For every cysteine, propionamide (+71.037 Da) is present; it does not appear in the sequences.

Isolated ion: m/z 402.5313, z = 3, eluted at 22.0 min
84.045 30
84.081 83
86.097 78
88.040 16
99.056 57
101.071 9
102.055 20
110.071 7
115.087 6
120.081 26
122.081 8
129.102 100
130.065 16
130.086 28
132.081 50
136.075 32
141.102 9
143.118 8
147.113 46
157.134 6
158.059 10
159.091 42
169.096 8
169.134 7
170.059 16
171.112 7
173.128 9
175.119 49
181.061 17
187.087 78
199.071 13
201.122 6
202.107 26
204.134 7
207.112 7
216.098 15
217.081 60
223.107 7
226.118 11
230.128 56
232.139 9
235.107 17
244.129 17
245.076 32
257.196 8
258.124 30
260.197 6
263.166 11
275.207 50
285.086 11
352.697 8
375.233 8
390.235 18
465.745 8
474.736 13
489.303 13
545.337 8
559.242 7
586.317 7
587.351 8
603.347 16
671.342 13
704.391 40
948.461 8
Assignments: 147.113 y1; 275.207 y2; 390.235 y3; 489.303 y4; 603.347 y5; 704.391 y6; 352.697 y6++; 948.461 y8; 474.736 y8++; 258.124 b2; 129.102 y1-H2O; 130.086 y1-NH3; 257.196 y2-H2O; 586.317 y5-NH3; 230.128 a2; 84.045 imm(E-H2O); 84.081 imm(K-NH3); 88.040 imm(D); 102.055 imm(E); 159.091 imm(W)
Candidate: AWDETNVDKK
Est. probability: 0.99
Modifications: none; Mass error: -0.3 ppm; Share of listed intensity explained: 44%; Source protein: Nucleoside-diphosphate kinase (PANT1444_LOCUS9086, A0A7S0EJZ2); Position in protein: 122-131; Neutral mass: 1204.572 Da; Order taken from the database: A1-W2, D3-E4

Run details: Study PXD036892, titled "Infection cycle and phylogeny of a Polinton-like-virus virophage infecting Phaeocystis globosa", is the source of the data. The study isolates and characterises a virophage (PgVV-14T) that co-infects the alga Phaeocystis globosa together with the giant virus PgV-14T. Proteomics was done on purified viral particles, a virophage-only lysate, and infected versus control cells at early, middle and late infection (4, 6 and 8 h). Cleaved with trypsin. Precursors were fragmented using HCD.